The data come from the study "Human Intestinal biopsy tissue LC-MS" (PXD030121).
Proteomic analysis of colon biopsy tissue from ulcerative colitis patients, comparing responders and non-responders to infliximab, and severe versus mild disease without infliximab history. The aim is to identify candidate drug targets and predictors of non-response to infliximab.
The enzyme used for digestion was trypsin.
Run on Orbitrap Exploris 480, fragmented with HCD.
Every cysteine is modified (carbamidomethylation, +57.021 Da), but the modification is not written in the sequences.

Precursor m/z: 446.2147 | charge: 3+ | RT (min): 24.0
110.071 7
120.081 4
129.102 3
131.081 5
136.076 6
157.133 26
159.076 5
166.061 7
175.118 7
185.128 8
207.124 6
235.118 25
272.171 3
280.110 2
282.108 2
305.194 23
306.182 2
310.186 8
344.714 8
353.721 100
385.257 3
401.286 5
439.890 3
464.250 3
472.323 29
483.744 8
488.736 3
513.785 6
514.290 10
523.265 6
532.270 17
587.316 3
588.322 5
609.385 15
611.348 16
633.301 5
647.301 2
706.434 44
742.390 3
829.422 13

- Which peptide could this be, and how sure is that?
  ASDPHSMPELPR, 0.99

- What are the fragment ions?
  immonium H = 110.071, a2 = 131.081, b2 = 159.076, y1 = 175.118, y2 = 272.171, y5 2+ = 306.182, y3 = 385.257, y8 2+ = 483.744, y9-H2O 2+ = 523.265, y9 2+ = 532.270, y5 = 611.348, y11 2+ = 633.301, y6 = 742.390, y7 = 829.422

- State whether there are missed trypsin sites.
  It has none.